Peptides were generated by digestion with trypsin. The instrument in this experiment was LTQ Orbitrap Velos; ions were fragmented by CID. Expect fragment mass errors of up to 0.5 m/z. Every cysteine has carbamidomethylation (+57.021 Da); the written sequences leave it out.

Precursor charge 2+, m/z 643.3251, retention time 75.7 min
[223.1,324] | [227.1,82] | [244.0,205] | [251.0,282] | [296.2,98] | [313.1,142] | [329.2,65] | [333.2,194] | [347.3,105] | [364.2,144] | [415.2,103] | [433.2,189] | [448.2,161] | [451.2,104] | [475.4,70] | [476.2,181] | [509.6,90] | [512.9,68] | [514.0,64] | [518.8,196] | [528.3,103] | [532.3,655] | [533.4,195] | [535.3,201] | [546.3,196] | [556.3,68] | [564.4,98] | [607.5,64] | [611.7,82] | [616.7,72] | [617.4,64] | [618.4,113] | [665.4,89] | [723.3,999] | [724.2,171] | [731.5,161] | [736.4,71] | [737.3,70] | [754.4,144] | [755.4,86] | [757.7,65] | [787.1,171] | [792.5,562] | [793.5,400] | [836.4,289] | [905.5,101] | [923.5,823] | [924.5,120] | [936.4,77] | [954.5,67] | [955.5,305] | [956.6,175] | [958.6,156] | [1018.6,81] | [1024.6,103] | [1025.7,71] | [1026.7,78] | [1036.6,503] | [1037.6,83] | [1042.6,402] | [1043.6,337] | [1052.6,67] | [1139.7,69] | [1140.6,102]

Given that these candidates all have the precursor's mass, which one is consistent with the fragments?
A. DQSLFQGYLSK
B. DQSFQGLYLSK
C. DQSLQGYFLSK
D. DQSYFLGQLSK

D (DQSYFLGQLSK).

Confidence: 99%
Peak assignments:
mz,ion
227.1,b2-NH3
244.0,b2
313.1,b3-H2O
329.2,y3-H2O
347.3,y3
475.4,y4
476.2,b4-H2O
512.9,y9-H2O++
532.3,y5
533.4,y5 13C
736.4,b6-H2O
754.4,b6
755.4,b6 13C
792.5,y7
955.5,y8
956.6,y8 13C
1024.6,y9-H2O
1025.7,y9-H2O 13C
1042.6,y9
1043.6,y9 13C
1052.6,b9
1139.7,b10